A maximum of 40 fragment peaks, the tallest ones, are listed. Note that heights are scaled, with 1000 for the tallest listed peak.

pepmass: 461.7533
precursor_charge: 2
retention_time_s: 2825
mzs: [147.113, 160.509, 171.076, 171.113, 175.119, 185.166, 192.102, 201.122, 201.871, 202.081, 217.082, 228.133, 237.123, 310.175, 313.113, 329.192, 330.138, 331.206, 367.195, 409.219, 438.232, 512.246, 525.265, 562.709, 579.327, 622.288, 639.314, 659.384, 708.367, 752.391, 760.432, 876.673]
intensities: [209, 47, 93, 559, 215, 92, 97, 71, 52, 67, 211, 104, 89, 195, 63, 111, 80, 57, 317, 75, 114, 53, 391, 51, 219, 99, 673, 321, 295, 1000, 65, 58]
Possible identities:
1) AVINSAGYK [high, 99%]
PTMs: none | Precursor mass error: +0.1 ppm | Intensity explained: 62% | Bond coverage: 7 of 8 | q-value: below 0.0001 | From protein: Protein Niban 2 (NIBAN2, Q96TA1) | Precursor neutral mass: 921.492 Da | Order not fixed by the main ion series: A1-V2
Ion assignments: y1 = 147.113 | b2 = 171.113 | int. NS = 202.081 | int. IN = 228.133 | y2 = 310.175 | int. NSAG = 330.138 | y3 = 367.195 | y4 = 438.232 | y5 = 525.265 | y6-NH3 = 622.288 | y6 = 639.314 | y7 = 752.391

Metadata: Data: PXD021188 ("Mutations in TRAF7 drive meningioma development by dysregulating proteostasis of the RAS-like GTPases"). The specimen is from Homo sapiens. Sample conditions: material: primary meningeal cells; extract: tryptic digest, total proteome. The protease here was trypsin. The spectra were recorded on Q Exactive HF.